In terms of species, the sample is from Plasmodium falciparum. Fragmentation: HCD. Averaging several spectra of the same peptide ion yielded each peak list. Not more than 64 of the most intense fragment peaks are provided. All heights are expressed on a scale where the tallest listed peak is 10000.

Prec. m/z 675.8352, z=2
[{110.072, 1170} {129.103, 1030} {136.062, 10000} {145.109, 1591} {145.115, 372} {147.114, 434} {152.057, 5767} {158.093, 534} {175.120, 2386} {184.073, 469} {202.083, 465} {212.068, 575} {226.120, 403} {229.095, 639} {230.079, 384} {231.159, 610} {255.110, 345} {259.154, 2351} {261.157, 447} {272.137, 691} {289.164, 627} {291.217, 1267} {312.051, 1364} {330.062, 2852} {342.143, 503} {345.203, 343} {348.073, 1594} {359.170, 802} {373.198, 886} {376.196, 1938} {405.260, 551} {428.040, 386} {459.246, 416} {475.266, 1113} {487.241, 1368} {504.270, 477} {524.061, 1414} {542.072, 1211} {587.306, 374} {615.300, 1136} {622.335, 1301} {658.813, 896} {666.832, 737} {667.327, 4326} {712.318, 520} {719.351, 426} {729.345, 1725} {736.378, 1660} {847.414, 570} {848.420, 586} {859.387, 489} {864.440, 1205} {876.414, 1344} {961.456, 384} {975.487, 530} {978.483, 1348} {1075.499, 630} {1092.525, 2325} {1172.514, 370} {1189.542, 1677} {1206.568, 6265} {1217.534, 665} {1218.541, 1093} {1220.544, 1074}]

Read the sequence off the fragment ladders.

The 2+ precursor at m/z 675.8352 corresponds to a neutral mass of 1349.656 Da.

y ladder, read from the C-terminal end, beginning with water plus a proton (19.018):
y1 175.120: +156.102 = R
y2 289.164: +114.044 = N
y3 376.196: +87.032 = S
y4 475.266: +99.070 = V
y5 622.335: +147.069 = F
y6 736.378: +114.043 = N
y7 864.440: +128.062 = Q
y8 978.483: +114.043 = N
y9 1092.525: +114.042 = N
From the final y ion to the whole peptide (MH+): 258.14 = N with the terminal +144.10

Starting from a proton (1.007), the b series reads from the N-terminus:
b1 259.154: +258.147 = N with the terminal +144.10
b2 373.198: +114.044 = N
b3 487.241: +114.043 = N
b4 615.300: +128.059 = Q
b5 729.345: +114.045 = N
b6 876.414: +147.069 = F
b7 975.487: +99.073 = V
From the last b ion to the whole peptide (MH+, less water): 357.17 = a gap that this step does not resolve

Peptide: [+144.1021]-NNNQNFVSNR | calculated mass: 1349.656 Da.

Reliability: 99%
Matched peaks: 145.109 is tag ion, 158.093 is y1-NH3, 175.120 is y1, 184.073 is int(SN-H2O), 202.083 is int(SN), 229.095 is int(NN), 231.159 is a1, 259.154 is b1, 272.137 is y2-NH3, 289.164 is y2, 345.203 is a2, 359.170 is y3-NH3, 373.198 is b2, 376.196 is y3, 459.246 is a3, 475.266 is y4, 487.241 is b3, 587.306 is a4, 615.300 is b4, 622.335 is y5, 666.832 is prec-H2O 2+, 667.327 is prec-NH3 2+, 712.318 is b5-NH3, 719.351 is y6-NH3, 729.345 is b5, 736.378 is y6, 847.414 is y7-NH3, 848.420 is a6, 859.387 is b6-NH3, 864.440 is y7, 876.414 is b6, 961.456 is y8-NH3, 975.487 is b7, 978.483 is y8, 1075.499 is y9-NH3, 1092.525 is y9